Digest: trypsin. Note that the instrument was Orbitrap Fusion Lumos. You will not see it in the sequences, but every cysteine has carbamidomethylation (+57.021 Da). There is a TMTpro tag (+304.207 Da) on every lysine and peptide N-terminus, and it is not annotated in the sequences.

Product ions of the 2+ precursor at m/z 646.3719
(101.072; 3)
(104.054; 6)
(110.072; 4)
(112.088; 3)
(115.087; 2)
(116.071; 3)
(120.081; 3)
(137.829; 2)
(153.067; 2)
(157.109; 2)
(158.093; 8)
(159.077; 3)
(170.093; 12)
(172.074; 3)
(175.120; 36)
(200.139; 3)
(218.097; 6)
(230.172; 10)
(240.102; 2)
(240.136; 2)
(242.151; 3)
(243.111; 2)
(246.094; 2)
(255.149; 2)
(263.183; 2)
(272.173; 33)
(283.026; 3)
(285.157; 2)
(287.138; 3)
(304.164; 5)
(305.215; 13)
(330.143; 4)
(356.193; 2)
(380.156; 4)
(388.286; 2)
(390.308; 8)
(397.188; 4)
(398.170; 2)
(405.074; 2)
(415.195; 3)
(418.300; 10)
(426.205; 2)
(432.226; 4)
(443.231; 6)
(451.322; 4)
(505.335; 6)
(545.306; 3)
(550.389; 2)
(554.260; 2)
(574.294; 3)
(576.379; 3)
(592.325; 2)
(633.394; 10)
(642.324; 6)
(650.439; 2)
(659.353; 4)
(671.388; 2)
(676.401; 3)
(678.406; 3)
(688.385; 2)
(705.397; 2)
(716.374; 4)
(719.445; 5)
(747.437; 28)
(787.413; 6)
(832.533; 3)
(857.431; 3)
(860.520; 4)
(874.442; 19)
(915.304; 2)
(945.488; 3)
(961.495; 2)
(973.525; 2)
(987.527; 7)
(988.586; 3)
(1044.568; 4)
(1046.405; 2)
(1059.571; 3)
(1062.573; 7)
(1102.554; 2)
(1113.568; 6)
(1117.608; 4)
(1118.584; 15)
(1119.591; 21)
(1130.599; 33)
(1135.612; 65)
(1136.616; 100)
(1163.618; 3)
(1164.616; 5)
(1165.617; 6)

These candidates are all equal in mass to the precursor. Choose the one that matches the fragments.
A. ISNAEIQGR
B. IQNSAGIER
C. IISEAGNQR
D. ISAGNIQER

Chosen: D (ISAGNIQER).

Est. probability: 99%
Peaks accounted for:
y1 +R 175.120
y2 +E 304.164
y3 +Q 432.226
y4 +I 545.306
y5 +N 659.353
y6 +G 716.374
y7 +A 787.413
y8 +S 874.442
b1 +I 418.300
b2 +S 505.335
b3 +A 576.379
b4 +G 633.394
b5 +N 747.437
b6 +I 860.520
b7 +Q 988.586
y1-H2O 157.109
y1-NH3 158.093
y2-NH3 287.138
y3-NH3 415.195
y5-NH3 642.324
a1 390.308
a5 719.445
a6 832.533
internal AGN 243.111
internal GNI 285.157
internal SAGN 330.143
internal NIQ 356.193
imm Q 101.072
imm R-NH3 112.088
whole tag 305.215